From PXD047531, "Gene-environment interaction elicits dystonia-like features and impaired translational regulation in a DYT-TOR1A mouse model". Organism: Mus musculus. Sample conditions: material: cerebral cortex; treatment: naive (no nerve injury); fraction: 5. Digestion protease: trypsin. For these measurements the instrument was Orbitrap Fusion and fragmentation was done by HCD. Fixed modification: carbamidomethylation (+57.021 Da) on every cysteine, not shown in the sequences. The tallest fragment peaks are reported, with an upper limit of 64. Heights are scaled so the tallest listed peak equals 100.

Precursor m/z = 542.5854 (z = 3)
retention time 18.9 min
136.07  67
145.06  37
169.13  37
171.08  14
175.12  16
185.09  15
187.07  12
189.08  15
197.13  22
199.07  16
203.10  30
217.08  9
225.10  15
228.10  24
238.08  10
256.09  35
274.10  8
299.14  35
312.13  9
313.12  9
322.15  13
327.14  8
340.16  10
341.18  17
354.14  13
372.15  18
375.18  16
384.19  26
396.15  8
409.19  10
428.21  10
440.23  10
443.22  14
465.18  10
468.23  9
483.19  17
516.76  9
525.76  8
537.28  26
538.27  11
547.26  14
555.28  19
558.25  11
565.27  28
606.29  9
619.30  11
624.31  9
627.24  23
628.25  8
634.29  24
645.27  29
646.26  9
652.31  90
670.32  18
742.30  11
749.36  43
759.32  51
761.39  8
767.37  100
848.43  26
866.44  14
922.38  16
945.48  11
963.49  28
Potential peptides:
1) GSEGSGTSPVPDKSHSP | secure
PTMs: none; Calculated mass: 1624.7329 Da; Error: +0.9 ppm; Explained intensity: 58%; Bond coverage: 9 of 16; Protein: Small ribosomal subunit protein uS2m (Mrps2, Q924T2)
Marked peaks: 145.06 -> b2+; 169.13 -> internal-PV-CO; 185.09 -> y2-H2O+; 187.07 -> internal-EG; 197.13 -> internal-PV; 199.07 -> internal-SE-H2O; 203.10 -> y2+; 217.08 -> internal-SE; 225.10 -> internal-SH; 256.09 -> b3-H2O+; 274.10 -> b3+; 312.13 -> internal-SHS; 313.12 -> b4-H2O+; 322.15 -> y3-H2O+; 340.16 -> y3+; 341.18 -> internal-PDK; 375.18 -> y7-H2O++; 384.19 -> y7++; 409.19 -> y4-H2O+; 516.76 -> y10-H2O++; 525.76 -> y10++; 537.28 -> y5-H2O+; 565.27 -> internal-PDKSH; 652.31 -> y6-H2O+; 670.32 -> y6+; 742.30 -> b9-H2O+; 749.36 -> y7-H2O+; 767.37 -> y7+; 848.43 -> y8-H2O+; 866.44 -> y8+; 945.48 -> y9-H2O+; 963.49 -> y9+